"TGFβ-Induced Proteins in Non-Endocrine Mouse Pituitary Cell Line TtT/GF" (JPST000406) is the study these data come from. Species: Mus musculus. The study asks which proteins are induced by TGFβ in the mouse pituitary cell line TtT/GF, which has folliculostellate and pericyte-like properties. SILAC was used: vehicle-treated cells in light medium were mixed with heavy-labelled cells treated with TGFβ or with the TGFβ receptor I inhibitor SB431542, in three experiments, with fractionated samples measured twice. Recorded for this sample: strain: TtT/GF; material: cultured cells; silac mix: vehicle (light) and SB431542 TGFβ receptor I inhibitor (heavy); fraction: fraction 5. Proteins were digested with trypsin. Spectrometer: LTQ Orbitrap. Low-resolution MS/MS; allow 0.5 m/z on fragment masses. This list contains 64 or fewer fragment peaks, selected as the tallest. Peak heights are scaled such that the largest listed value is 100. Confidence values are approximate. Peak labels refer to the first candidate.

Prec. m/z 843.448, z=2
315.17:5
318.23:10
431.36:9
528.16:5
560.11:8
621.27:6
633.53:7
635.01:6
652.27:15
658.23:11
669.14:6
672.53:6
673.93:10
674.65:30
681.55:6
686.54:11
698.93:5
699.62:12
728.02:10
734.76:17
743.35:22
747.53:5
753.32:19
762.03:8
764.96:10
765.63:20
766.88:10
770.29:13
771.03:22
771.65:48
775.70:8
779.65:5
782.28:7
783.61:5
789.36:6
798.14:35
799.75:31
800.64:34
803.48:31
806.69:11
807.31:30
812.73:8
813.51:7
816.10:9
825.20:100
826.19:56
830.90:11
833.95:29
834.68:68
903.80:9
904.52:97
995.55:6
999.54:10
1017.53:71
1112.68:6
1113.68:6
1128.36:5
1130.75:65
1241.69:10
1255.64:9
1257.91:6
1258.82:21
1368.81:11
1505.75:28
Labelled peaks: 318.23: y2 +HR[Label:13C(6)] | 431.36: y3 +L | 674.65: y5 +NE | 803.48: y6 +E | 904.52: y7 +T | 1017.53: y8 +L | 1130.75: y9 +L | 1258.82: y10 +Q | 686.54: y11 2+ +L | 743.35: y12 2+ +N | 315.17: b3 +AEN | 782.28: b7 | 1255.64: b11 | 1368.81: b12 +L | 1505.75: b13 +H | 999.54: y8-H2O | 1112.68: y9-H2O | 1241.69: y10-NH3 | 652.27: b6-NH3 | 995.55: b9-NH3 | 528.16: a5 | 834.68: parent-H2O 2+
Assignment: AENLQLLTENELHR[Label:13C(6)]
Match probability: 0.99
Could also be: none found
Theoretical neutral mass: 1684.8840 Da | Backbone bonds with an ion: 11 of 13 | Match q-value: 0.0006 | Protein match: Protein HEXIM1 (Hexim1, Q8R409) | Taxon: Mus musculus | Precursor neutral mass: 1684.881 Da | Stretches of unproven order: A1-E2, N10-E11